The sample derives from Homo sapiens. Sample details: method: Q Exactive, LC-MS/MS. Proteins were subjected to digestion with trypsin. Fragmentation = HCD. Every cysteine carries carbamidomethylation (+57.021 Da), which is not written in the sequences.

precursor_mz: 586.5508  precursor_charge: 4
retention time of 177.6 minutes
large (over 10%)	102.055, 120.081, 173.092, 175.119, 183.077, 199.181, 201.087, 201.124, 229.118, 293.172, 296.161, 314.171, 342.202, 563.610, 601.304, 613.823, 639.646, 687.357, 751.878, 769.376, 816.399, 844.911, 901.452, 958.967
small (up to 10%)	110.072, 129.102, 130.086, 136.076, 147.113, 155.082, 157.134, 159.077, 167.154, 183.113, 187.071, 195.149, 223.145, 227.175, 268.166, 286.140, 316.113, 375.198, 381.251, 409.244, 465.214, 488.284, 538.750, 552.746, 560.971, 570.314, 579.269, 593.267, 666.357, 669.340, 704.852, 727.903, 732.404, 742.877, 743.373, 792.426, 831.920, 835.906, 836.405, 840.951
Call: EALIDLGEEFSGRGHFPLAER
Certainty: confident, 99%
Mods: none | Molecular formula: C104H159N29O33 | Calculated mass: 2342.1655 Da | Precursor error: +3.7 ppm | Bond coverage: 14 of 20 | Protein: Cytochrome P450 2C19 (CYP2C19, P33261) | Protein positions: 85-105 | Observed mass: 2342.174 Da | Residues the ladder does not order: E1-A2, S11-H15, A19-E20
Fragment assignments: y15++ = 844.911, ID-CO internal = 201.124, y13++ = 751.878, y12++ = 687.357, b2 = 201.087, y17++ = 958.967, Imm-F = 120.081, ID internal = 229.118, LI-CO internal = 199.181, y11++ = 613.823, a2 = 173.092, y16++ = 901.452, y14++ = 816.399, y5++ = 293.172, y17+++ = 639.646, y16+++ = 601.304, y1 = 175.119, a1 = 102.055, LID internal = 342.202, b3 = 314.171, b3-H2O = 296.161, y15+++ = 563.610, b2-H2O = 183.077, GE internal = 187.071, y15-NH3++ = 836.405, y6 = 732.404, y13-NH3++ = 743.373, y4 = 488.284, DLG internal = 286.140, y15-H2O++ = 835.906, Imm-H = 110.072, LI internal = 227.175, y13-H2O++ = 742.877, GE-CO internal = 159.077, b4-H2O = 409.244, GEE internal = 316.113, y3 = 375.198